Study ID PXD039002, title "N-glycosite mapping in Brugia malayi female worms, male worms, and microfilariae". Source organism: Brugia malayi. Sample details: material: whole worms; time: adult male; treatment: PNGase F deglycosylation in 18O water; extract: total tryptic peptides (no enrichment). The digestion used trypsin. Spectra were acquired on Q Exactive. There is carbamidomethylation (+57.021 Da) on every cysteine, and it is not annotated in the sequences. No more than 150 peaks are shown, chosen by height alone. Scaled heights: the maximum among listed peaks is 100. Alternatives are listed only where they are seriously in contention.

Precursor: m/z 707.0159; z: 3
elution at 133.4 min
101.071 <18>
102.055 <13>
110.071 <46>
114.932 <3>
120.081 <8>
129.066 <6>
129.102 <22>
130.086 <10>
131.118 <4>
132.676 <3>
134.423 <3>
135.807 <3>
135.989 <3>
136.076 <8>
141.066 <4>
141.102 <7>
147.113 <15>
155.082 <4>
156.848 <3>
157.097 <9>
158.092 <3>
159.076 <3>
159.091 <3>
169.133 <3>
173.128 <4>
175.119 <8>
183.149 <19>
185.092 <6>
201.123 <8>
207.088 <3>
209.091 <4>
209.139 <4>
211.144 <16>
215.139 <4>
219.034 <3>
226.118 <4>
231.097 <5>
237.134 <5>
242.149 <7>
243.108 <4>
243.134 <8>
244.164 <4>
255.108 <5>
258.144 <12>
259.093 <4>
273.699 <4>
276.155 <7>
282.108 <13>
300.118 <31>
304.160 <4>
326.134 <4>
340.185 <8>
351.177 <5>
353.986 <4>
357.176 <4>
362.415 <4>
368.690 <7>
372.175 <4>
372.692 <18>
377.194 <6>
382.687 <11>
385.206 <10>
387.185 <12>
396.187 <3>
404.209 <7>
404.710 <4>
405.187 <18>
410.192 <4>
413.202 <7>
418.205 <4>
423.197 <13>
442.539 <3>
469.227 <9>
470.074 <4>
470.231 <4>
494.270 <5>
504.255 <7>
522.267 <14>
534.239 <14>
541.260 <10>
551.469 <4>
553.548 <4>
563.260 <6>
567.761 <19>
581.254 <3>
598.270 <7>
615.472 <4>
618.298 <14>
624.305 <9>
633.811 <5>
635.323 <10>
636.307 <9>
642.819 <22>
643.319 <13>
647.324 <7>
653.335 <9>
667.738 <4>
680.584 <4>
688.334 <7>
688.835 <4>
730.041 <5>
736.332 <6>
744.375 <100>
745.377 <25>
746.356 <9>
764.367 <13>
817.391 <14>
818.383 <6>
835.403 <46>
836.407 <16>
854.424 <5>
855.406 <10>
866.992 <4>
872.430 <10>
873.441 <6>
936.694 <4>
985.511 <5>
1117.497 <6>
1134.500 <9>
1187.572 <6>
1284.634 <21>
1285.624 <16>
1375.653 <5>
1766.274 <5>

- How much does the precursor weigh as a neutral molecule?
  2118.026 Da, i.e. (m/z − 1.00728) × 3.

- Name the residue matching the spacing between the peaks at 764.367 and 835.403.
  Between the peaks lies a gap of 71.036, matching alanine (A), for which the residue mass is 71.037.

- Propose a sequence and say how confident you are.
  EGVHVNQAPSDLQPLEEEK (prob. 99%)

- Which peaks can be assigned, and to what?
  101.071 imm(Q), 102.055 a1, 110.071 imm(H), 129.102 y1-H2O, 130.086 y1-NH3, 147.113 y1, 157.097 internal-GV, 159.076 a2, 183.149 internal-PL-CO, 185.092 internal-PS, 209.139 internal-VH-CO, 211.144 internal-PL, 215.139 internal-LE-CO, 226.118 internal-QP, 231.097 internal-EE-CO, 237.134 internal-VH, 242.149 internal-LQ, 243.108 internal-NQ, 243.134 internal-LE, 258.144 a3, 259.093 internal-EE, 276.155 y2, 282.108 internal-PSD-H2O, 300.118 internal-PSD, 340.185 internal-PLE, 351.177 internal-HVN, 357.176 internal-DLQ, 372.175 internal-LEE, 372.692 y6^2, 382.687 b7^2, 387.185 y3-H2O, 405.187 b4-H2O, 413.202 internal-PSDL, 418.205 b8^2, 423.197 b4, 469.227 internal-PLEE, 470.231 internal-PLEE+i, 494.270 a5, 504.255 b5-H2O, 522.267 b5, 534.239 y4, 541.260 internal-PSDLQ, 567.761 b11^2, 598.270 internal-PLEEE, 618.298 b6-H2O, 624.305 b12^2, 633.811 y11-H2O^2, 636.307 b6, 642.819 y11^2, 643.319 y11^2+i, 647.324 y5, 688.334 b13^2, 688.835 b13^2+i, 744.375 y6, 745.377 y6+i, 746.356 b7-H2O, 764.367 b7, 817.391 b8-H2O, 818.383 b8-NH3, 835.403 b8, 836.407 b8+i, 854.424 y7-H2O, 855.406 y7-NH3, 872.430 y7, 873.441 y7+i, 985.511 y8, 1117.497 b11-NH3, 1187.572 y10, 1284.634 y11, 1375.653 b13

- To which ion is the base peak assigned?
  The ion y6 accounts for m/z 744.375: the last 6 residues (PLEEEK), charge 1+.

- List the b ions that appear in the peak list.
  b4, b5, b6, b7, b8, b11, b12 and b13.